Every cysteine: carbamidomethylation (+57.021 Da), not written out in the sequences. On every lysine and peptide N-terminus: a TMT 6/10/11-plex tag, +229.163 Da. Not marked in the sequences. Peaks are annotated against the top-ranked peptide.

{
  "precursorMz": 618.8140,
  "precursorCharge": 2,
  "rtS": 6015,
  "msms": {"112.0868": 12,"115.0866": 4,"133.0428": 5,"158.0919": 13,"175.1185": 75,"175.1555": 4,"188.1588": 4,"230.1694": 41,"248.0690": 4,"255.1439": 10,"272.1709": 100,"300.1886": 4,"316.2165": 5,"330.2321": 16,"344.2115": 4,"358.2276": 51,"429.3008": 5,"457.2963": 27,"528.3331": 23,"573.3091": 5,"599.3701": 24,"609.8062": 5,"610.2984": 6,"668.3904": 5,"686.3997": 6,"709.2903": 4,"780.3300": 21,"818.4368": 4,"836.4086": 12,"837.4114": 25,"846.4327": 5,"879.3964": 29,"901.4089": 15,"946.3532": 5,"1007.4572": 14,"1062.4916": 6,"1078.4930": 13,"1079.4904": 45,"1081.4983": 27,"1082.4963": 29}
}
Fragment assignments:
175.1185 y1+
709.2903 y6+
780.3300 y7+
879.3964 y8+
358.2276 b1+
457.2963 b2+
528.3331 b3+
599.3701 b4+
686.3997 b5+
846.4327 b6+
158.0919 y1-NH3+
668.3904 b5-H2O+
330.2321 a1+
429.3008 a2+
818.4368 a6+
609.8062 precursor-H2O++
610.2984 precursor-NH3++
248.0690 int(SC)
112.0868 immonium R-NH3
133.0428 immonium C(cam)
230.1694 whole tag
Candidate peptides:
1. QVAASCSER: 0.99
Mods: only the fixed ones
Formula: C46[13C]4H86N15[15N]O18S
Theoretical neutral mass: 1235.6131 Da
Precursor error: +0.3 ppm
Intensity explained: 54%
Bond coverage: 7 of 8
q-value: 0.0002
Source protein: EF-hand domain-containing protein (CHLRE_09g399215v5, A0A2K3DEV8)
Position in protein: 351-359
Measured neutral mass: 1235.613 Da

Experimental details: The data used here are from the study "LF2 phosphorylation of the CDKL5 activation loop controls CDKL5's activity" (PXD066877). The sample is from Chlamydomonas reinhardtii. Conditions of this sample: method: TMT 6-plex, Q Exactive Plus. The enzyme used for digestion was trypsin. For these spectra the fragmentation method was HCD.